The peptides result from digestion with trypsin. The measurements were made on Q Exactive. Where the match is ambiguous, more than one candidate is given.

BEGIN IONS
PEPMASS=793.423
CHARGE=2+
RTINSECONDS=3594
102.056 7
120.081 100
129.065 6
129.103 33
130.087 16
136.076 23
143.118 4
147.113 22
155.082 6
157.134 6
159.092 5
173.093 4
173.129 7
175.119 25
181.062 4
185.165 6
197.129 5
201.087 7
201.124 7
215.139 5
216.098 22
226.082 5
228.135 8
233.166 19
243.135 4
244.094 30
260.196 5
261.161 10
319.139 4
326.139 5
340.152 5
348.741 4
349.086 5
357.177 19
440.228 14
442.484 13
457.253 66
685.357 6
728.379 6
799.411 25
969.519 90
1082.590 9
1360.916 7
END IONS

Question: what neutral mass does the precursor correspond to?
1584.831 Da, found by subtracting 1.00728 from the m/z and multiplying the difference by 2.

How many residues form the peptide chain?
14 residues long.

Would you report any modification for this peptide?
Nope.

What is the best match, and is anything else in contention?
FLNEIGINVEPGQR
Confidence in the match: almost certain

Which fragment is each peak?
102.056: Imm-E | 120.081: Imm-F | 155.082: int. PG | 175.119: y1 | 215.139: int. EI-28 | 216.098: int. NE-28 | 226.082: int. NE-18 | 228.135: int. LN | 233.166: a2 | 243.135: int. EI | 244.094: int. NE | 261.161: b2 | 357.177: int. LNE | 440.228: y4-17 | 457.253: y4 | 685.357: y6 | 799.411: y7 | 969.519: y9 | 1082.590: y10

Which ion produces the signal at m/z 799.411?
The peak at m/z 799.411 comes from y7, that is, the last 7 residues (NVEPGQR), charge 1+.

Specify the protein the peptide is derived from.
TolC family type I secretion outer membrane protein (HMPREF9195_01092, A0AA87TF24, Treponema medium), residues 209 to 222.

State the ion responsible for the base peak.
The peak at m/z 120.081 is Imm-F: the immonium ion of phenylalanine.